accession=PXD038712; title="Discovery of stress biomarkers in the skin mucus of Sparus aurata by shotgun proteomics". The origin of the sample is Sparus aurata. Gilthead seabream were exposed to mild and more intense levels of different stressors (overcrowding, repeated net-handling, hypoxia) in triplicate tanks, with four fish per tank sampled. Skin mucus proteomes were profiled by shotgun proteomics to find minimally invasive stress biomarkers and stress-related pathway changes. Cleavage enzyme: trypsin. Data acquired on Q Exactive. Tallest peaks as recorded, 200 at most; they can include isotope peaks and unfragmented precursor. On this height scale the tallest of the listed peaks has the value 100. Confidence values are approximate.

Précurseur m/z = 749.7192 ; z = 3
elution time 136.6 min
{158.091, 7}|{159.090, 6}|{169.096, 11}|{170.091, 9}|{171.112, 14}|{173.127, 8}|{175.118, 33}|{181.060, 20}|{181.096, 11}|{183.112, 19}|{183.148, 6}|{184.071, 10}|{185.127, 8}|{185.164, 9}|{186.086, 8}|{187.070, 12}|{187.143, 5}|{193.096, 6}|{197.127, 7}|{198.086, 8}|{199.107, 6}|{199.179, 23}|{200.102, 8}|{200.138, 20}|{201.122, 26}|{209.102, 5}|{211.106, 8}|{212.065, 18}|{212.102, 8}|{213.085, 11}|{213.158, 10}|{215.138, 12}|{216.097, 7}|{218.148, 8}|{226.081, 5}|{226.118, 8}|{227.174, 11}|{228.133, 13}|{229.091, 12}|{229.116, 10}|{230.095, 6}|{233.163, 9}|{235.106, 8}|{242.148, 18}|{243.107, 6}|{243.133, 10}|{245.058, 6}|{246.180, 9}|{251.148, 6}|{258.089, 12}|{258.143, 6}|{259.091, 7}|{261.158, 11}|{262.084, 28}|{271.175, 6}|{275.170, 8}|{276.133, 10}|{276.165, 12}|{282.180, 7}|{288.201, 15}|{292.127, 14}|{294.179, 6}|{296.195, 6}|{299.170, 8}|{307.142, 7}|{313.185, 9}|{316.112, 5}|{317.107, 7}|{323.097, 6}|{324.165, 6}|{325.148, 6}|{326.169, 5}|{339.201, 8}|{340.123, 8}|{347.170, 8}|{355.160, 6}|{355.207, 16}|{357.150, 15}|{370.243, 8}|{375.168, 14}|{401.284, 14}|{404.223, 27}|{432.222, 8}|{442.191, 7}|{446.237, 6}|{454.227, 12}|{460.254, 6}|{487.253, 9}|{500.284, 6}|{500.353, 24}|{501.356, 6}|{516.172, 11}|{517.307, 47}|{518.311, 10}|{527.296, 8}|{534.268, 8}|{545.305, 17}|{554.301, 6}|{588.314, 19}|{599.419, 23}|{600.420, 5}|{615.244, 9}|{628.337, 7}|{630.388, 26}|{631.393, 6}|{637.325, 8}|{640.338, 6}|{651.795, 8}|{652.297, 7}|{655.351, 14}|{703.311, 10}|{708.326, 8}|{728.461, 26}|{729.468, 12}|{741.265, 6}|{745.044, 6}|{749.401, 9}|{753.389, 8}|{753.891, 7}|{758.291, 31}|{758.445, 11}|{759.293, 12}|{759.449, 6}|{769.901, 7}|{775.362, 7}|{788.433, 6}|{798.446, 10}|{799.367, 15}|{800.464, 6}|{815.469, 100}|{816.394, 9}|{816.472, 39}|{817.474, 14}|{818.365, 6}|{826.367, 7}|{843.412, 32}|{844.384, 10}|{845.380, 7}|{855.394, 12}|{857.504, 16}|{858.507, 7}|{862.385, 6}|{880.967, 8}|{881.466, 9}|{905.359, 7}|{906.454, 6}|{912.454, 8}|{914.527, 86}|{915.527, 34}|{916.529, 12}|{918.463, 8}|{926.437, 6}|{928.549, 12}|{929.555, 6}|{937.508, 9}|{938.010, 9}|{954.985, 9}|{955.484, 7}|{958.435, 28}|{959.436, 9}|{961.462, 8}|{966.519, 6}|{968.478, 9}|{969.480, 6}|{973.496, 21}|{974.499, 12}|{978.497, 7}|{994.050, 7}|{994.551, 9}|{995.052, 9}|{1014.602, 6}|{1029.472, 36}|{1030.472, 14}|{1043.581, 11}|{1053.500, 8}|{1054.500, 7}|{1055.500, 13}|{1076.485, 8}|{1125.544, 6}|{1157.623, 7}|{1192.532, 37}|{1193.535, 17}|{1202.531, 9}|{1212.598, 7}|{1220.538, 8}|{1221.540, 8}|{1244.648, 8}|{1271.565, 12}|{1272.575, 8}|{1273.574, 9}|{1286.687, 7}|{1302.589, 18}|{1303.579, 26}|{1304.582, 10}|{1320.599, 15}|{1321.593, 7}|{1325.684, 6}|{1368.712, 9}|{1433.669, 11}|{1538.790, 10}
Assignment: APLQDYSSVDSGLGEEVVILR, probability 99%
PTMs: none; Molecular formula: C98H159N25O35; Calculated mass: 2246.1430 Da; Explained intensity: 18%; Bond coverage: 15 of 20; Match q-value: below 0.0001; Protein: Zgc:152830 (zgc:152830, A0A671U9K6); Residues: 41-61; Residues whose order the peaks leave open: A1-P2, Q4-S7, S11-G12
What each peak is: {"158.091": "y1-NH3", "169.096": "b2", "175.118": "y1", "271.175": "y2-NH3", "282.180": "b3", "288.201": "y2", "401.284": "y3", "500.353": "y4", "501.356": "y4 M+1", "599.419": "y5", "600.420": "y5 M+1", "728.461": "y6", "729.468": "y6 M+1", "775.362": "b7", "844.384": "b8-H2O", "845.380": "b8-H2O M+1", "857.504": "y7", "858.507": "y7 M+1", "862.385": "b8", "914.527": "y8", "915.527": "y8 M+1", "916.529": "y8 M+2", "961.462": "b9", "1076.485": "b10", "1202.531": "b12-H2O", "1220.538": "b12", "1221.540": "b12 M+1", "1286.687": "y12"}
Likely interfering peptide: NNQFQALIQYADGMTAQHAK (3+, m/z 750.36): y2 218.148, b2 229.091, y3 355.207, b3 357.150, y5 554.301, y6 655.351, b6 703.311, b7 816.394, y8 843.412, y9 958.435, y10 1029.472, y11 1192.532, y12 1320.599, y13 1433.669